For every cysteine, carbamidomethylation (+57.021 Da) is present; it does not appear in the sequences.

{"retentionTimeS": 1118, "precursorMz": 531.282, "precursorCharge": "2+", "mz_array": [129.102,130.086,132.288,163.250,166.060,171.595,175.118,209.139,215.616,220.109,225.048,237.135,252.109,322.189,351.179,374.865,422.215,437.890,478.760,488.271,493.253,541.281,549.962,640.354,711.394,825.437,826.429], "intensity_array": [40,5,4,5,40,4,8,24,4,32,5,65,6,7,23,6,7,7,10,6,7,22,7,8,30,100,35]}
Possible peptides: {"VHNAVAHGTR": "99%"}
Modifications: none | Elemental formula: C44H72N18O13 | Theoretical neutral mass: 1060.5526 Da | Bond coverage: 5 of 9 | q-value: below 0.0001 | Protein's organism: Rattus norvegicus | Residues the ladder does not order: V1-H2, A6-T9
Peak assignments: 175.118 y1; 541.281 y5; 640.354 y6; 711.394 y7; 825.437 y8; 237.135 b2; 351.179 b3; 422.215 b4; 209.139 a2; 252.109 internal HN

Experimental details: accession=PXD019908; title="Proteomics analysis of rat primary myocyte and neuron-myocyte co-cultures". In terms of species, the sample is from Rattus norvegicus. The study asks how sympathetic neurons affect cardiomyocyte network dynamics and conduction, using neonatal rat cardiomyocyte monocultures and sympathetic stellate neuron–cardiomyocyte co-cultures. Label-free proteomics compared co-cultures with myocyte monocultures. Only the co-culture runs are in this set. Digestion was done with trypsin. Source instrument: Q Exactive.